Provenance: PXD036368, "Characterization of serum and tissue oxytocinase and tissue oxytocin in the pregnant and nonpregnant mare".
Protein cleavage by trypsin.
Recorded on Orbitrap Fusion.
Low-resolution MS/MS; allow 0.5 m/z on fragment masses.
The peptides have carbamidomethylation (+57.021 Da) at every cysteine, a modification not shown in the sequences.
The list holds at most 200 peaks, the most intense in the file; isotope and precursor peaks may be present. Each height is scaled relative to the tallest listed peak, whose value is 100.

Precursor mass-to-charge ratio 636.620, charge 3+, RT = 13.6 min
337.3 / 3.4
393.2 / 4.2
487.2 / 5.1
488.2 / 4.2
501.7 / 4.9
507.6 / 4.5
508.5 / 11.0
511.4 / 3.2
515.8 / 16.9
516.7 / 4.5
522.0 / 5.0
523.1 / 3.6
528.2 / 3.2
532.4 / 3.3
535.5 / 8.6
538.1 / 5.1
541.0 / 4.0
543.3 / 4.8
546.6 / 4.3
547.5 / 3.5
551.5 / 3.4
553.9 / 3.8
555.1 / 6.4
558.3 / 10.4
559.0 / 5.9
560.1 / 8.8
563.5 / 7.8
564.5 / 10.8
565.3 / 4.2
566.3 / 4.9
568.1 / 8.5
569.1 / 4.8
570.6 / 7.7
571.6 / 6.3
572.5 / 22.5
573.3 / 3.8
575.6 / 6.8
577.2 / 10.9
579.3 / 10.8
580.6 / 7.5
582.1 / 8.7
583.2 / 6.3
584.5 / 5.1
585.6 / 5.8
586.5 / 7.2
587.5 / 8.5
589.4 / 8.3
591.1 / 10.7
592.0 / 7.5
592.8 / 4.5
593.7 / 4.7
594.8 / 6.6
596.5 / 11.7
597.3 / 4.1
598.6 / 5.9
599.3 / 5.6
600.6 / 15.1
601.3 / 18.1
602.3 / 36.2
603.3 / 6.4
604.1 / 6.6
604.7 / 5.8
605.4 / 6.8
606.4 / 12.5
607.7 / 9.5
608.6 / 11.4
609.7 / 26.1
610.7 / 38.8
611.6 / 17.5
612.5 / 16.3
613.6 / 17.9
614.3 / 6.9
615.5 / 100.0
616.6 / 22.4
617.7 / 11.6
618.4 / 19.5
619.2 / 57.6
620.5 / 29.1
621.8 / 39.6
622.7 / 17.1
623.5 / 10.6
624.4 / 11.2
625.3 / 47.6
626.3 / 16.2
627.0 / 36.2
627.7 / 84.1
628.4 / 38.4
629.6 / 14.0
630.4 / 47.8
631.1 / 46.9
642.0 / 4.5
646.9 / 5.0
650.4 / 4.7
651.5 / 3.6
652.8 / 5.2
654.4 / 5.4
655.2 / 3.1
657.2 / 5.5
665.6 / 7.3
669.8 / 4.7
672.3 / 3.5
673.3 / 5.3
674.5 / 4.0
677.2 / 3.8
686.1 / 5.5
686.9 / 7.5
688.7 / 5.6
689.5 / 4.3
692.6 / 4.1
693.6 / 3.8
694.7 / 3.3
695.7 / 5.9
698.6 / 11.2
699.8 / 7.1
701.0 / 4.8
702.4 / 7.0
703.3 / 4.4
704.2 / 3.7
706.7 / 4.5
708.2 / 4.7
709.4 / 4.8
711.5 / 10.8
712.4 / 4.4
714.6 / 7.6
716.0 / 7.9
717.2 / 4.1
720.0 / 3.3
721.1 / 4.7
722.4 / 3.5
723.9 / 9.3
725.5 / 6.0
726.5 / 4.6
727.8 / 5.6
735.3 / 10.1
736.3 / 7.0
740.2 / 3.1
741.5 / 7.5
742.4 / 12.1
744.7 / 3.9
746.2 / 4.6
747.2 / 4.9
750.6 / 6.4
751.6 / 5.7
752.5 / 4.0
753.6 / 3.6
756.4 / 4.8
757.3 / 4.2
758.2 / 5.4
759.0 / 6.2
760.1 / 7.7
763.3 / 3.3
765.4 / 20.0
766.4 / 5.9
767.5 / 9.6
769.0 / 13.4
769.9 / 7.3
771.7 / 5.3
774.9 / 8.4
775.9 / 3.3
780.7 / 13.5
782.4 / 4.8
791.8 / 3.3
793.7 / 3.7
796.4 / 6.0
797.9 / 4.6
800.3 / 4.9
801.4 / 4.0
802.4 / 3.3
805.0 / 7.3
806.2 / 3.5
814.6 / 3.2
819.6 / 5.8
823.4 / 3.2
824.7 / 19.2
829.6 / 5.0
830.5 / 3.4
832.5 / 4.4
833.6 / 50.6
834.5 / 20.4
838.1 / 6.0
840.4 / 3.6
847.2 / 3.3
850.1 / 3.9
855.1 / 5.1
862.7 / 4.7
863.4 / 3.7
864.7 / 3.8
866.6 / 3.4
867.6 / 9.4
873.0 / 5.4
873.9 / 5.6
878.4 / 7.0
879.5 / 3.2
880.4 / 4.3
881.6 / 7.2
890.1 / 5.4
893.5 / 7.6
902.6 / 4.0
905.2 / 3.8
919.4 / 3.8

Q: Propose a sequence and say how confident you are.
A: NKEDQYDHLDAADM(ox)VK
Estimated probability: 0.99

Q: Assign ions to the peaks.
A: 615.5 [b5], 833.6 [y14(2+)], 572.5 [b9(2+)], 616.6 [b5 iso1], 765.4 [y7], 515.8 [b8(2+)], 769.0 [y13(2+)], 508.5 [y9(2+) or y4], 579.3 [y5], 711.5 [y12(2+)], 766.4 [y7 iso1]

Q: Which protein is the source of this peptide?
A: Heat shock 70 kDa protein 4 (HSPA4, F6YZJ4), residues 718 to 733.

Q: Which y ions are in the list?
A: y5, y7, y12, y13 and y14.